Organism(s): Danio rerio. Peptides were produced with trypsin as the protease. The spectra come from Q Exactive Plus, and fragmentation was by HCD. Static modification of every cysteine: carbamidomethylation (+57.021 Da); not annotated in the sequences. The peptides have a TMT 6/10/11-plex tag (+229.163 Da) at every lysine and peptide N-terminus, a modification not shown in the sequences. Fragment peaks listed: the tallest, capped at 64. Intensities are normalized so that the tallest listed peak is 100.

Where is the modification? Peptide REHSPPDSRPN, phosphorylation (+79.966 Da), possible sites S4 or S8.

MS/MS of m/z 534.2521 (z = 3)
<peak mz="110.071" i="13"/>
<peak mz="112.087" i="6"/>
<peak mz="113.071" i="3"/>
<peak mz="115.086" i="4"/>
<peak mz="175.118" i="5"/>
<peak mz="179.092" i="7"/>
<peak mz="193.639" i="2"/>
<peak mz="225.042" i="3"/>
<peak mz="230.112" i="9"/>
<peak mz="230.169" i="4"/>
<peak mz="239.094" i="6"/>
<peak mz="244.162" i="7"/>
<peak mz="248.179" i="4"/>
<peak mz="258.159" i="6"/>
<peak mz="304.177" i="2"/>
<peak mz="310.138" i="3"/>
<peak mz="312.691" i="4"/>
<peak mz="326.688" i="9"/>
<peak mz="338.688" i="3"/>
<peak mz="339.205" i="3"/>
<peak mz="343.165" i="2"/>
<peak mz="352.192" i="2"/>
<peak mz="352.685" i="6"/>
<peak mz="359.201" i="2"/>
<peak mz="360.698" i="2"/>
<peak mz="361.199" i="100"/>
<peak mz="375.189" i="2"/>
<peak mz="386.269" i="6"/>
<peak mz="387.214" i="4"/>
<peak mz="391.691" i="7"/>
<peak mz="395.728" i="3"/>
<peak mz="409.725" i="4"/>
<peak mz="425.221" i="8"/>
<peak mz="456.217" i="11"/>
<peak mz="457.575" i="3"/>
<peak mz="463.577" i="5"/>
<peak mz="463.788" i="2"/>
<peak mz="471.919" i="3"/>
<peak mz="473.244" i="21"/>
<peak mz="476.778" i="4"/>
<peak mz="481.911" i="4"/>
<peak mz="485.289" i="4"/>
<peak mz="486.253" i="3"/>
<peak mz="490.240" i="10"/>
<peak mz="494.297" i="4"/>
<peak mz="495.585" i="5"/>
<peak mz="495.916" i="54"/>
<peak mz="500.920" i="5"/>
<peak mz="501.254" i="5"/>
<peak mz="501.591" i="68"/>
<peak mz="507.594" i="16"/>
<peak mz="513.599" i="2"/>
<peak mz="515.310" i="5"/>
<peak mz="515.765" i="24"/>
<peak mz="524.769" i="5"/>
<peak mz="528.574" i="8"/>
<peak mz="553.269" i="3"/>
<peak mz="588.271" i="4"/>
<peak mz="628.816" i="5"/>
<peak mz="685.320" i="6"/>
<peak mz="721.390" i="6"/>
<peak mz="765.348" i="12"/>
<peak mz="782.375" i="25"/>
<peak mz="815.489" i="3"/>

Take y7++ at 391.691, y4+ at 473.244 and y7+ at 782.375: this evidence fits S4 and not S8. The site of modification is S4; the peptide is REHS[Phospho]PPDSRPN.

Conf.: near certain, 99%
Matched peaks: y2+ at 230.11, y4+ at 473.24, y5+ at 588.27, y6+ at 685.32, y6++ at 343.17, y7+ at 782.38, y7++ at 391.69, b1+ at 386.27, b1++ at 193.64, b2+ at 515.31, b2++ at 258.16, b3++ at 326.69, y4-NH3+ at 456.22, y7-NH3+ at 765.35, b4-H3PO4+ at 721.39, b4-H3PO4++ at 361.20, b5-H3PO4++ at 409.73, b7-H3PO4++ at 515.77, p-H3PO4+++ at 501.59, p-NH3+++ at 528.57, internal-PPD at 310.14, internal-PPDSR at 553.27, immonium H at 110.07, immonium R-NH3 at 112.09, tag ion at 230.17